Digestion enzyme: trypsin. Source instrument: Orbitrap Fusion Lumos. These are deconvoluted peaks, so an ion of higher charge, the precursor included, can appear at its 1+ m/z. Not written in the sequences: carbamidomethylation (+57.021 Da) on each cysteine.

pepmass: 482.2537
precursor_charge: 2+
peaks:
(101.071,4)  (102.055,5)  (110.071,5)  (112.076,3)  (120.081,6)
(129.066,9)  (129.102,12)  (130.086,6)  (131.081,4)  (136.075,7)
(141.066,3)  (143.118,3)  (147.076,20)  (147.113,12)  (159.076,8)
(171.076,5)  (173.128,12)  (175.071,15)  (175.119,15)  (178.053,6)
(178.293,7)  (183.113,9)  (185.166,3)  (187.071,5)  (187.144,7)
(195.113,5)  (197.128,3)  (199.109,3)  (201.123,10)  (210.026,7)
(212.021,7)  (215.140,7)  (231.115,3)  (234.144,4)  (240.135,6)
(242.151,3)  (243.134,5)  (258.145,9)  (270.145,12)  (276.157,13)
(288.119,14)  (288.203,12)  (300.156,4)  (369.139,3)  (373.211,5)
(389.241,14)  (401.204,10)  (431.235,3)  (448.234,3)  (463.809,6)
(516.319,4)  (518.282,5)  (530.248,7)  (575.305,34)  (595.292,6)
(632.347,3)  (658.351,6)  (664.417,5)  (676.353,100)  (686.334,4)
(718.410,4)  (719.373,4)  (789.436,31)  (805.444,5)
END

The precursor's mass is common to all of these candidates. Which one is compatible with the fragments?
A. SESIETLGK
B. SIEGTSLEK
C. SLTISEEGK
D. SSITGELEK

Best fit: D

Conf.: 0.99
Annotated peaks:
102.055 → immonium E
129.102 → y1-H2O
130.086 → y1-NH3
131.081 → internal TG-CO
141.066 → internal TG-H2O
147.076 → a2
147.113 → y1
159.076 → internal TG
173.128 → internal SI-CO
175.071 → b2
183.113 → internal SI-H2O
187.071 → internal GE
187.144 → internal IT-CO
197.128 → internal IT-H2O
201.123 → internal SI
215.140 → internal IT
243.134 → internal EL
258.145 → y2-H2O
270.145 → b3-H2O
276.157 → y2
288.119 → internal TGE
300.156 → internal GEL
389.241 → y3
401.204 → internal ITGE
518.282 → y4
575.305 → y5
676.353 → y6
789.436 → y7